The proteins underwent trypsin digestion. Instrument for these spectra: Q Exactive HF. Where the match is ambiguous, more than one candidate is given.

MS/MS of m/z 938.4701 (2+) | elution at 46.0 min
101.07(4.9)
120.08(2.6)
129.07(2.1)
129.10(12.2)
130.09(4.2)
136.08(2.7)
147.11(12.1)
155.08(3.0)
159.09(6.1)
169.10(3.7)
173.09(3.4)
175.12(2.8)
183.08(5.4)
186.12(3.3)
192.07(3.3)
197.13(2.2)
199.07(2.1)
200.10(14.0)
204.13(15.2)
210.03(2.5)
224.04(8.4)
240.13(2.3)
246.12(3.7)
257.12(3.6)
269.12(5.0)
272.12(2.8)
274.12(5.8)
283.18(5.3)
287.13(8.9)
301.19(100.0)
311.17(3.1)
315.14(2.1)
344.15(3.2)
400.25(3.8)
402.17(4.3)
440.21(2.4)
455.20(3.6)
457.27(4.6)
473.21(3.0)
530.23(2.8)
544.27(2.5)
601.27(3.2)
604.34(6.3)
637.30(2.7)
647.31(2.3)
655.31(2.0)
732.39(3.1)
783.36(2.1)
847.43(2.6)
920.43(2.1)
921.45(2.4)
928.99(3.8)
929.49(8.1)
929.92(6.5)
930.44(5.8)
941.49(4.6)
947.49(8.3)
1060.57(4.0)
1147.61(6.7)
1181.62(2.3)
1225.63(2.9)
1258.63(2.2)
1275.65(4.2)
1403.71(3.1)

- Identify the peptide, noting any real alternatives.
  {"AQSWQQSLSQQFGVPGK": "99%"}

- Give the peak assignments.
  - y(1), 147.11
- y(2), 204.13
- y(3), 301.19
- y(4), 400.25
- y(5), 457.27
- y(6), 604.34
- y(9), 947.49
- y(10), 1060.57
- y(11), 1147.61
- y(13), 1403.71
- b(2), 200.10
- b(3), 287.13
- b(4), 473.21
- b(5), 601.27
- y(1)-H2O, 129.10
- y(1)-NH3, 130.09
- y(2)-H2O, 186.12
- y(3)-H2O, 283.18
- y(12)-NH3, 1258.63
- b(2)-NH3, 183.08
- b(3)-H2O, 269.12
- b(4)-H2O, 455.20
- int. PG, 155.08
- int. VP, 197.13
- int. SW-CO, 246.12
- int. QQ, 257.12
- int. SW, 274.12
- int. GVPG, 311.17
- int. WQ, 315.14
- int. QQS, 344.15
- int. QSW, 402.17
- int. QSWQ, 530.23
- immonium Q, 101.07
- immonium F, 120.08
- immonium W, 159.09

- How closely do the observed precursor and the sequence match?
  The mass error is -1.0 ppm, as the calculated m/z is 938.4710.

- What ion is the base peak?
  m/z 301.19 corresponds to y(3), i.e. the last 3 residues (PGK), charge 1+.